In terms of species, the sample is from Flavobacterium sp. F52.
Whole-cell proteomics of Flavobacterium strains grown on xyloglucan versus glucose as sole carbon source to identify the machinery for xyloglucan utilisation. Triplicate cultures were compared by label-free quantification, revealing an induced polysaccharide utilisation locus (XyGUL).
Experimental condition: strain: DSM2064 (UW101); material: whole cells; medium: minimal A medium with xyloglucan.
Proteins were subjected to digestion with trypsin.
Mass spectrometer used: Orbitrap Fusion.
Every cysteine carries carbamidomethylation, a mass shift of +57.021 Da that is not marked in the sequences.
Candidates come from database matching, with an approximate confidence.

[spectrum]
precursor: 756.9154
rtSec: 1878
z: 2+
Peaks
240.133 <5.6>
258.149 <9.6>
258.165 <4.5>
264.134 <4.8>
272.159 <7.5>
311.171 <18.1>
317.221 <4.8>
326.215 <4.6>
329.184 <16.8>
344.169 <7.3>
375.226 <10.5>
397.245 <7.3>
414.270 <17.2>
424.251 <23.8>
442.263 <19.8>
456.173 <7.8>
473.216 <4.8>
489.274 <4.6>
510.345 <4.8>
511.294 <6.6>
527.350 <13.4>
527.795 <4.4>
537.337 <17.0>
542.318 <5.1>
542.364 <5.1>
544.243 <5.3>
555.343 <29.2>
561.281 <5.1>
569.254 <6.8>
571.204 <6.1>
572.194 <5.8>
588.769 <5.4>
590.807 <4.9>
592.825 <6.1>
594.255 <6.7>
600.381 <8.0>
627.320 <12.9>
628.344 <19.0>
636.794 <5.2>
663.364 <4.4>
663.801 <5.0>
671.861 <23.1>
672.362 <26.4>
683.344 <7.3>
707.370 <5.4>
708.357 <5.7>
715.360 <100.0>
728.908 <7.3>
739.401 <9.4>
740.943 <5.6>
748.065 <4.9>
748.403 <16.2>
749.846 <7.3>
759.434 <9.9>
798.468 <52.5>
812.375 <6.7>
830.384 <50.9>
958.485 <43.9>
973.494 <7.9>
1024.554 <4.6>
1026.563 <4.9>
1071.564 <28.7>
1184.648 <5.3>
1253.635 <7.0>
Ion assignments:
y3: 375.23
y4: 489.27
y6: 715.36
y7: 830.38
y8: 958.49
y9: 1071.56
y10: 1184.65
y10(2+): 592.83
y11(2+): 628.34
y12(2+): 671.86
b3: 258.15
b4: 329.18
b5: 442.26
b6: 555.34
b8: 798.47
b10: 1024.55
b12: 1253.64
b12(2+): 627.32
y7-H2O: 812.38
b3-H2O: 240.13
b4-H2O: 311.17
b5-H2O: 424.25
b6-H2O: 537.34
a5: 414.27
a6: 527.35
precursor-NH3(2+): 748.40
internal LSA: 272.16
internal DPEN: 456.17
internal PENDI: 569.25
y12(2+) iso1: 672.36
Call: GLSALLKDPENDIK [85%] / GLSAILKDPENDIK [15%]
These differ only by I and L, which have the same mass.
Mods: none; Formula: C66H113N17O23; Precursor mass error: -2.2 ppm; Share of listed intensity explained: 75%; Bond coverage: 10 of 13